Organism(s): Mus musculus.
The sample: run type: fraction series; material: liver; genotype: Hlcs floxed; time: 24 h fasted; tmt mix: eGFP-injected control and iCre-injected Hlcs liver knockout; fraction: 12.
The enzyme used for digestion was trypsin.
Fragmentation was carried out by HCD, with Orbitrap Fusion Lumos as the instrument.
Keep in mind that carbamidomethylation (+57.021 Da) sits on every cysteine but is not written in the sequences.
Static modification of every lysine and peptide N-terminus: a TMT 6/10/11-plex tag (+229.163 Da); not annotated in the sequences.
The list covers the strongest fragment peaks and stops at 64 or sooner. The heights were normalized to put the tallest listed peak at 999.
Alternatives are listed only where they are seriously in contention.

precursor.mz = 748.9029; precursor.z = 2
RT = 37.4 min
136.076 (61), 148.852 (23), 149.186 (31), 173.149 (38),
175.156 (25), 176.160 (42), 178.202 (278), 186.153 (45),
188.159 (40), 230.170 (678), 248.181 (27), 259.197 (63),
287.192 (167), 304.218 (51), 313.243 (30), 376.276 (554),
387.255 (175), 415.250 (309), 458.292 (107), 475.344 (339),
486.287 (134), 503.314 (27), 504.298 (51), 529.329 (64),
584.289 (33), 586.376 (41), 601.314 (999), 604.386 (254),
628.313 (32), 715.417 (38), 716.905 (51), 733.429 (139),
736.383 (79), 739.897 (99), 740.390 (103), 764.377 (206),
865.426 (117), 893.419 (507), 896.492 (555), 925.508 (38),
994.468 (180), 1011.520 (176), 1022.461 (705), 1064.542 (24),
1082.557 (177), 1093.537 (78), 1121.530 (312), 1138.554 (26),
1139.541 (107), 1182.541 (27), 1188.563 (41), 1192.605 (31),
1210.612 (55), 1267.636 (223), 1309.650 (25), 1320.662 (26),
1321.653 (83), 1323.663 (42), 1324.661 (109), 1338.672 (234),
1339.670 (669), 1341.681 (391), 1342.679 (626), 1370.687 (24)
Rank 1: GQADYEEVK, firm
Modified residues: only the fixed ones
Calculated mass: 1495.7924 Da
Share of listed intensity explained: 68%
Bond coverage: 8 of 8
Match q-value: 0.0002
Organism: Mus musculus
Neutral mass: 1495.791 Da
Peak annotations: b4 = 601.314; b7 = 1022.461; cleaved tag = 230.170; y5 = 896.492; y1 = 376.276; b6 = 893.419; y2 = 475.344; b8 = 1121.530; b2 = 415.250; y3 = 604.386; b5 = 764.377; a7 = 994.468; y7 = 1082.557; y6 = 1011.520; a2 = 387.255; b1 = 287.192; y4 = 733.429; b3 = 486.287; a6 = 865.426; a3 = 458.292; prec-NH3²⁺ = 740.390; prec-H2O²⁺ = 739.897; a5 = 736.383; a8 = 1093.537; a1 = 259.197; Y immonium = 136.076; y8 = 1210.612; y3-H2O = 586.376; y4-H2O = 715.417; b4-NH3 = 584.289; y8-H2O = 1192.605; y7-H2O = 1064.542